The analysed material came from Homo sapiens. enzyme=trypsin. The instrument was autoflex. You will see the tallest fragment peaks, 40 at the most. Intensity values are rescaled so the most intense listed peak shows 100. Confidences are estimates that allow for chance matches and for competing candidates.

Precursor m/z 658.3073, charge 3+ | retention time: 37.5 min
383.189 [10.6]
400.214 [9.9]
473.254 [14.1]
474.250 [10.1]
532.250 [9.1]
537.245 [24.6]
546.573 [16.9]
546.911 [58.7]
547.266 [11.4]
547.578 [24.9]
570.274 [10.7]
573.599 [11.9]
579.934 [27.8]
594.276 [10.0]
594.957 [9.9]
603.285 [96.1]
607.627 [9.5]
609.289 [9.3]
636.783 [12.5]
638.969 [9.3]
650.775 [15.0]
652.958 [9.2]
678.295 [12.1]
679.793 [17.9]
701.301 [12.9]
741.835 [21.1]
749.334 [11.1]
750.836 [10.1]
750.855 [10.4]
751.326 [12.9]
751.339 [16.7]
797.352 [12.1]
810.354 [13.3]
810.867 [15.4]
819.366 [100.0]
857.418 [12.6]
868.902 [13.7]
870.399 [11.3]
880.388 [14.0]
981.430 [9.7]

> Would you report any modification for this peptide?
Yes, it bears carbamidomethylation on C1.

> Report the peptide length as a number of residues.
17 residues long.

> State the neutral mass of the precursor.
With 1.00728 as the proton mass, (m/z − 1.00728) × 3 = 1971.900 Da.

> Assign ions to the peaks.
b14²⁺: 819.366
b13-H2O²⁺: 741.835
b13²⁺+i: 751.339
b14-NH3²⁺: 810.867
b11²⁺: 650.775
y4: 473.254
b7: 880.388
b15²⁺: 868.902
b14-H2O²⁺: 810.354
b12²⁺: 701.301
b5: 678.295
y10²⁺: 547.266
b6: 749.334
b13²⁺: 750.836

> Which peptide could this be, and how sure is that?
C(cam)TYRPAMEGPHTVHVAF
How sure: 99%

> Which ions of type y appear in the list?
y4 and y10.